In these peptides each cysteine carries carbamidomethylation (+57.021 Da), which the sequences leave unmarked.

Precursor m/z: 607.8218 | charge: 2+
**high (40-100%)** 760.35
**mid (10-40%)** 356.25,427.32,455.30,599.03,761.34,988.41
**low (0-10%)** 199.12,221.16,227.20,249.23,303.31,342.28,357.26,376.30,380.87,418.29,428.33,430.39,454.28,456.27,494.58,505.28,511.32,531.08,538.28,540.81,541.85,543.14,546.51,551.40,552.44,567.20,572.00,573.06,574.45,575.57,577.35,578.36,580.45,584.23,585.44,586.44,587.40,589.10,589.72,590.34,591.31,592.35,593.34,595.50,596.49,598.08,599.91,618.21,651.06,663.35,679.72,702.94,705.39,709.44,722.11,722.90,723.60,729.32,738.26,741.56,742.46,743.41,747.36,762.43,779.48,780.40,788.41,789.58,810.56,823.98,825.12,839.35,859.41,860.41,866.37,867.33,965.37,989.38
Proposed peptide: ILEVPASESNR
Confidence: 0.99
PTMs: none
Calculated monoisotopic mass: 1213.6303 Da
Error: -1.0 ppm
Explained intensity: 66%
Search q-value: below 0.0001
What each peak is:
mz,ion
199.12,a2
227.20,b2
356.25,b3
357.26,b3 isotope
376.30,y3
380.87,y7 2+
427.32,a4
430.39,y8 2+
455.30,b4
456.27,b4 isotope
551.40,y10 2+
599.03,precursor-H2O 2+
663.35,y6
760.35,y7
761.34,y7 isotope
859.41,y8
860.41,y8 isotope
988.41,y9
989.38,y9 isotope

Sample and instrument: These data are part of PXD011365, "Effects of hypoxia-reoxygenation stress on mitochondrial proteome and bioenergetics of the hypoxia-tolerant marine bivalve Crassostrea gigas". The sample analysed here came from Magallana gigas. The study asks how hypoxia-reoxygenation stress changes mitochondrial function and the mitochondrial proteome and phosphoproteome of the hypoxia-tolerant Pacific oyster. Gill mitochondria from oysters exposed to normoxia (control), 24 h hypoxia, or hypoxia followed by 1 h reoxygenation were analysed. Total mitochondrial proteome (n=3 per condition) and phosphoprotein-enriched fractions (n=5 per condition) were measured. The sample: material: gill mitochondria; extract: phosphoprotein-enriched mitochondrial proteins. Proteins were cut into peptides with trypsin. Low-resolution MS/MS; allow 0.5 m/z on fragment masses.